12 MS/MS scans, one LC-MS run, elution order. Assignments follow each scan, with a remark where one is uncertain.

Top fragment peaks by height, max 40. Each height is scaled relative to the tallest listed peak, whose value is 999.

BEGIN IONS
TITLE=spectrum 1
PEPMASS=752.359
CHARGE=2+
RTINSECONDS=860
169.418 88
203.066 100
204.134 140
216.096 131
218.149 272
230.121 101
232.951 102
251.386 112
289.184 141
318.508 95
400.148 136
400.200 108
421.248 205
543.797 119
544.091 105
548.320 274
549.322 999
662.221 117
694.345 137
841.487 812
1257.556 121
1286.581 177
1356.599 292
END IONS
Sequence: DSSQEDPREVAAAK with an M+1 precursor
Confidence: 0.90
Competing matches: none in contention
Explained peaks: 841.49 (y8) | 1356.60 (b13) | 218.15 (y2) | 421.25 (y8^2+) | 289.18 (y3) | 694.35 (y13^2+) | 400.15 (b4-H2O) | 216.10 (internal-SQ) | 662.22 (b6) | 203.07 (b2)

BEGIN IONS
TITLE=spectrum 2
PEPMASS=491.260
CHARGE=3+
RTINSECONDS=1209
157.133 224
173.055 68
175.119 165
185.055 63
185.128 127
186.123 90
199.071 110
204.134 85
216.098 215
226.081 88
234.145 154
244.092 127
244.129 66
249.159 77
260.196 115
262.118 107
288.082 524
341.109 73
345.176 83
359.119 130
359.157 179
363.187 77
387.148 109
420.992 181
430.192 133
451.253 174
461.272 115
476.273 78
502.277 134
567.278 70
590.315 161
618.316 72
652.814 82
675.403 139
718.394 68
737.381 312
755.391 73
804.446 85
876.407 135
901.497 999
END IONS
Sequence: IAN[+0.9840]GDVPETIEGKK
Confidence: 0.85
Competing matches: none in contention
Explained peaks: 901.50 (y8) | 288.08 (internal-N[+0.9840]GD) | 157.13 (a2) | 451.25 (y8^2+) | 675.40 (y6) | 359.12 (internal-AN[+0.9840]GD) | 244.09 (internal-AN[+0.9840]G) | 185.13 (b2) | 461.27 (y4) | 387.15 (internal-N[+0.9840]GDV) | 804.45 (y7)

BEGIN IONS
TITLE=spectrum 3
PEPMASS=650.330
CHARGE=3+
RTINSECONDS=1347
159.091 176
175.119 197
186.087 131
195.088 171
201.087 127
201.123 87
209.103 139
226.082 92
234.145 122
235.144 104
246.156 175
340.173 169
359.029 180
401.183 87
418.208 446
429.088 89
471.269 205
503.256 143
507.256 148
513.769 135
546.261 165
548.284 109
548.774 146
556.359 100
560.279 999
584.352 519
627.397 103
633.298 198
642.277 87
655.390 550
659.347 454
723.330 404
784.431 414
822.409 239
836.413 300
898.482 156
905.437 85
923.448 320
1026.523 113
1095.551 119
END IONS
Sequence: RVSAGLAENQSLSEAW[+15.9949]SK
Confidence: 0.75
Competing matches: none in contention
Explained peaks: 655.39 (b7) | 584.35 (b6) | 418.21 (y3-H2O) | 784.43 (b8) | 723.33 (y6) | 923.45 (y8) | 836.41 (y7) | 471.27 (b5) | 159.09 (imm W) | 898.48 (b9) | 507.26 (y4) | 548.77 (b11-NH3^2+) | 513.77 (b10^2+) | 201.09 (internal-AE) | 234.15 (y2) | 1095.55 (b11-H2O) | 1026.52 (b10) | 548.28 (b11-H2O^2+) | 627.40 (a7) | 556.36 (a6) | 201.12 (internal-SL) | 905.44 (y8-H2O)

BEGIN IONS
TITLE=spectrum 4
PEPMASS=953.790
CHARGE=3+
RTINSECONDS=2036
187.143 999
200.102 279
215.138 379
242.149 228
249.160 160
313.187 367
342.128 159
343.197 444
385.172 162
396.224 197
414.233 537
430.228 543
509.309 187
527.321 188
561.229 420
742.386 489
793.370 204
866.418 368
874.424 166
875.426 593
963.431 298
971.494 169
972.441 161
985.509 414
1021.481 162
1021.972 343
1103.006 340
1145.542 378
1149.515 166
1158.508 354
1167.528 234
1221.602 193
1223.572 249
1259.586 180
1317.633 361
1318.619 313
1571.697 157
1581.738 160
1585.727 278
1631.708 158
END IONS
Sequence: TLQALQYVQDNPDEVC[+57.0215]PAGW[+15.9949]KPGEK
Confidence: 0.35
Competing matches: none in contention
Explained peaks: 187.14 (a2) | 430.23 (y4) | 414.23 (b4) | 742.39 (y6-H2O) | 343.20 (b3) | 985.51 (y9) | 215.14 (b2) | 1145.54 (y10) | 313.19 (internal-LQA) | 1158.51 (y20-NH3^2+) | 1103.01 (y19^2+) | 963.43 (y17-NH3^2+) | 200.10 (internal-QA) | 1585.73 (y14) | 1223.57 (y21^2+) | 242.15 (internal-LQ) | 793.37 (y14^2+) | 396.22 (b4-H2O) | 527.32 (b5) | 509.31 (b5-H2O) | 1021.48 (y18^2+) | 342.13 (internal-PDE)

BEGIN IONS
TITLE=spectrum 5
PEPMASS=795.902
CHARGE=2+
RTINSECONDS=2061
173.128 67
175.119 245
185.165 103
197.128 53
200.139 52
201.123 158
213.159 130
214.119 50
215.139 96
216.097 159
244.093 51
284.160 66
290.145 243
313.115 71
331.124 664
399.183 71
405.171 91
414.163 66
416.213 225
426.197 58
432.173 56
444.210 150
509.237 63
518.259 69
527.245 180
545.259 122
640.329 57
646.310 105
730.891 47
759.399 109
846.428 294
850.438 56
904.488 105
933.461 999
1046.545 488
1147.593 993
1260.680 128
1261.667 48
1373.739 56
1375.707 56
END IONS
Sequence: SGADITISSLQIDDR
Confidence: 0.75
Competing matches: none in contention
Explained peaks: 933.46 (y8) | 1147.59 (y10) | 331.12 (b4) | 1046.55 (y9) | 846.43 (y7) | 175.12 (y1) | 290.15 (y2) | 416.21 (a5) | 527.25 (b6-H2O) | 216.10 (b3) | 201.12 (internal-IS) | 444.21 (b5) | 1260.68 (y11) | 545.26 (b6) | 759.40 (y6) | 646.31 (y5) | 215.14 (internal-IT) | 405.17 (y3) | 313.12 (b4-H2O) | 518.26 (y4) | 173.13 (internal-IS-CO) | 426.20 (b5-H2O) | 640.33 (b7-H2O) | 1375.71 (y12) | 197.13 (internal-IT-H2O) | 244.09 (internal-GAD)

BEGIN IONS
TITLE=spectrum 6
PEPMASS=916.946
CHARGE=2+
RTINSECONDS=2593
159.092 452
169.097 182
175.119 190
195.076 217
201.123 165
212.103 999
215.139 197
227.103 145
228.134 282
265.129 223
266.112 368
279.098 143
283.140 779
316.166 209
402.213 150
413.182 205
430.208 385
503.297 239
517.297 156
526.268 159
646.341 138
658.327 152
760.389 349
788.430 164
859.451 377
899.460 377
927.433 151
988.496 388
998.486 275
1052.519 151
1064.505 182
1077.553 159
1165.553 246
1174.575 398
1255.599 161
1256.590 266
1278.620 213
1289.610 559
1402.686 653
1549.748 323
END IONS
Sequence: NPAFLDWEVNEQLEK with an M+1 precursor
Confidence: 0.99
Competing matches: none in contention
Explained peaks: 212.10 (b2) | 283.14 (b3) | 1402.69 (y11) | 1289.61 (y10) | 159.09 (imm W) | 1174.58 (y9) | 988.50 (y8) | 430.21 (b4) | 859.45 (y7) | 266.11 (b3-NH3) | 760.39 (y6) | 1549.75 (y12) | 265.13 (b3-H2O) | 195.08 (b2-NH3) | 316.17 (internal-PAF) | 413.18 (b4-NH3) | 169.10 (internal-PA) | 526.27 (b5-NH3) | 517.30 (y4) | 658.33 (b6) | 402.21 (a4) | 646.34 (y5)

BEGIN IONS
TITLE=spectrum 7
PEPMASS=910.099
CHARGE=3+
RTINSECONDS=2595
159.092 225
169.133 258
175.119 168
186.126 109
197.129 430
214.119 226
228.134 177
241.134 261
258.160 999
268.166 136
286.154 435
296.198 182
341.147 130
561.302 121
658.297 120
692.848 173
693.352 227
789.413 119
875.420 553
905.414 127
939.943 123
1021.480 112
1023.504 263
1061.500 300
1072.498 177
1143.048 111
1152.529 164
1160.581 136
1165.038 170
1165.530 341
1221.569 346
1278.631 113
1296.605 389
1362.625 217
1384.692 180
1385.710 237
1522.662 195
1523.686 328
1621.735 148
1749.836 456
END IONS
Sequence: WVLGETYEPENLGSESFLDEEKR with an M+1 precursor
Confidence: 0.90
Competing matches: none in contention
Explained peaks: 258.16 (a2) | 875.42 (y15^2+) | 1749.84 (y15) | 286.15 (b2) | 1296.61 (y11) | 1221.57 (y21^2+) | 1165.53 (y20^2+ iso1) | 1023.50 (y8) | 159.09 (imm W) | 228.13 (internal-NL) | 1165.04 (y20^2+) | 175.12 (y1) | 341.15 (internal-PEN) | 939.94 (y16^2+) | 561.30 (y4) | 789.41 (y6) | 1021.48 (y17^2+)

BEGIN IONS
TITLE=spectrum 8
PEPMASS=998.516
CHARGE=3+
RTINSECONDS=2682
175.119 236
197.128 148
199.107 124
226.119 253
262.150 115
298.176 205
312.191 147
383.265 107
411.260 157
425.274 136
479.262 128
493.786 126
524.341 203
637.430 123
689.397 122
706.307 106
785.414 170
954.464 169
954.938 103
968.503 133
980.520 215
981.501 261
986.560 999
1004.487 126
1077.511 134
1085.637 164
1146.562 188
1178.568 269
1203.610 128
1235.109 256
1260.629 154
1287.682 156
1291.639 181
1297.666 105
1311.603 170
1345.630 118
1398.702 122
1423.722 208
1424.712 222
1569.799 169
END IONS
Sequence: VPTIILGM[+15.9949]DVSHGSPGQSDVPSIAAVVSSR with an M+1 precursor
Confidence: 0.85
Competing matches: VPTIILGMDVSH[+15.9949]GSPGQSDVPSIAAVVSSR with an M+1 precursor (confidence 0.05)
Explained peaks (top candidate): 986.56 (y10) | 1178.57 (y24^2+) | 1235.11 (y25^2+) | 175.12 (y1) | 1423.72 (b14) | 298.18 (b3) | 524.34 (b5) | 1146.56 (y24-CH4SO^2+) | 1291.64 (y26^2+) | 785.41 (y16^2+) | 954.46 (b19^2+) | 1569.80 (y16) | 1085.64 (y11) | 411.26 (b4) | 1287.68 (y13) | 197.13 (b2) | 312.19 (internal-PTI) | 425.27 (internal-PTII) | 493.79 (y10^2+) | 199.11 (internal-PT) | 637.43 (b6) | 689.40 (y7) | 1398.70 (y28^2+) | 262.15 (y2) | 383.27 (a4)

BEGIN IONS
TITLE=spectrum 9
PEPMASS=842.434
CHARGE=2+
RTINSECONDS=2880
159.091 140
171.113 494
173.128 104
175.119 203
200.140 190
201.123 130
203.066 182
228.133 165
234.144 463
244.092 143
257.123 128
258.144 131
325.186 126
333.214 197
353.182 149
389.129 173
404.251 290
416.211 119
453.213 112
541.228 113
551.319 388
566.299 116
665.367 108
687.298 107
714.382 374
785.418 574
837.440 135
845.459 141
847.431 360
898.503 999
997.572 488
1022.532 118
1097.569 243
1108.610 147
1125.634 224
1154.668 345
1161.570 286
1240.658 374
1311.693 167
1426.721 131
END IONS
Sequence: GLSDADQVLAYFAVSK
Confidence: 0.75
Competing matches: none in contention
Explained peaks: 898.50 (y8) | 785.42 (y7) | 171.11 (b2) | 997.57 (y9) | 234.14 (y2) | 551.32 (y5) | 1240.66 (y11) | 714.38 (y6) | 404.25 (y4) | 1125.63 (y10) | 333.21 (y3) | 200.14 (internal-QV-CO) | 203.07 (internal-SD) | 389.13 (internal-SDAD) | 1311.69 (y12) | 228.13 (internal-QV) | 1108.61 (y10-NH3) | 244.09 (internal-DQ) | 258.14 (b3) | 1426.72 (y13) | 201.12 (internal-LS) | 541.23 (b6-H2O) | 453.21 (internal-AYFA) | 687.30 (b7) | 173.13 (internal-LS-CO)

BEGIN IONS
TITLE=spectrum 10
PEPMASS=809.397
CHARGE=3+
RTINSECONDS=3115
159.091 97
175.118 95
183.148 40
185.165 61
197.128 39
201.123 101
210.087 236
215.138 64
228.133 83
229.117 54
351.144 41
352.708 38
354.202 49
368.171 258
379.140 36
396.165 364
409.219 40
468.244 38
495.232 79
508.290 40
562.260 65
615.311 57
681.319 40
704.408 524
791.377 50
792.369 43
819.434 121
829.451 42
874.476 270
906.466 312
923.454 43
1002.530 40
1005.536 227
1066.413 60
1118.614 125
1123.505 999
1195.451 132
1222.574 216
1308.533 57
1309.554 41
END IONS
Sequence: DLQDDFM[+15.9949]GGAEIIVSDPVVSFR
Confidence: 0.90
Competing matches: none in contention
Explained peaks: 704.41 (y6) | 906.47 (y8) | 1005.54 (y9) | 1195.45 (b11) | 1118.61 (y10) | 819.43 (y7) | 201.12 (a2) | 175.12 (y1) | 1066.41 (b10) | 1308.53 (b12) | 229.12 (b2) | 409.22 (y3) | 508.29 (y4) | 352.71 (y6^2+)

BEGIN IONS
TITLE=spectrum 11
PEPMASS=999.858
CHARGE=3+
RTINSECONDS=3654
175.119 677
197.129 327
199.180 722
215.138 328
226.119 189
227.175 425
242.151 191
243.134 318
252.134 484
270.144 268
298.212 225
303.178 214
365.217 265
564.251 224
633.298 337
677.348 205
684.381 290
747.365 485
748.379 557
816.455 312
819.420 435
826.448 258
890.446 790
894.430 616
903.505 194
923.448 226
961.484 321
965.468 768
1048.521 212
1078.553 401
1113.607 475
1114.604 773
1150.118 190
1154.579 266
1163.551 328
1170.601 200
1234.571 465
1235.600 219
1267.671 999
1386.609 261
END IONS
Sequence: LTAFELVHENIPATLIADSAAAALM[+15.9949]NAGR with an M+1 precursor
Confidence: 0.99
Competing matches: none in contention
Explained peaks: 1267.67 (b11) | 890.45 (y9) | 199.18 (internal-LI-CO) | 175.12 (y1) | 748.38 (y7) | 252.13 (internal-PAT-H2O) | 1234.57 (y13) | 819.42 (y8) | 227.18 (internal-LI) | 1163.55 (y12) | 215.14 (b2) | 197.13 (b2-H2O) | 961.48 (y10) | 243.13 (internal-EL) | 816.46 (b15-H2O^2+) | 684.38 (y7-CH4SO) | 270.14 (internal-PAT) | 1154.58 (b10) | 826.45 (y9-CH4SO) | 298.21 (internal-LIA) | 564.25 (y5) | 303.18 (y3) | 1048.52 (y11) | 677.35 (y6)

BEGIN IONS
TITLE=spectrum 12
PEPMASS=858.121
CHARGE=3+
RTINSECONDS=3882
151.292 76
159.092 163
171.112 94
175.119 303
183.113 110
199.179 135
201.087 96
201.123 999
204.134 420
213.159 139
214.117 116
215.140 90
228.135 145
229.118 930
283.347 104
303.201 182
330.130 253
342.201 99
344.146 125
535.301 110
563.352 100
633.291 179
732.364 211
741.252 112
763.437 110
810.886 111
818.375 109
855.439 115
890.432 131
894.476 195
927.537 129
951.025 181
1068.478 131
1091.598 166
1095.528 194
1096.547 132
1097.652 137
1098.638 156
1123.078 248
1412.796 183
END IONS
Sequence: DLVDDLLDM[+15.9949]LDSLGIHQVFLVGK with an M+1 precursor
Confidence: 0.90
Competing matches: none in contention
Explained peaks: 201.12 (a2) | 229.12 (b2) | 204.13 (y2) | 330.13 (internal-VDD) | 894.48 (y16^2+) | 1412.80 (y13) | 303.20 (y3) | 951.03 (y17^2+) | 228.14 (internal-QV) | 213.16 (internal-LV) | 1097.65 (y10) | 927.54 (y8) | 344.15 (internal-DDL) | 763.44 (y14^2+) | 563.35 (y5) | 342.20 (internal-DLL) | 171.11 (internal-LG)

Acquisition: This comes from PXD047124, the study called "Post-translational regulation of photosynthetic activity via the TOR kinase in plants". The origin of the sample is Nicotiana benthamiana. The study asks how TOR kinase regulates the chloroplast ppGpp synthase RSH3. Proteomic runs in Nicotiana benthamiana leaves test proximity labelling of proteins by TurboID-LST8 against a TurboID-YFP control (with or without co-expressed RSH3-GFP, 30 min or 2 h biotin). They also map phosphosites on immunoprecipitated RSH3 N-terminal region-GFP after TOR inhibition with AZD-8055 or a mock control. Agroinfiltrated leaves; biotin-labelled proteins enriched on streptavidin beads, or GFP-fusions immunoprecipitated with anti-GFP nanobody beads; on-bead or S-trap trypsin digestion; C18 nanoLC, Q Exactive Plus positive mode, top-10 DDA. The sample: material: leaf; treatment: biotin labelling; time: 2 h; extract: streptavidin enrichment of biotinylated proteins. Peptides were generated by digestion with trypsin. Peptide fragmentation: HCD.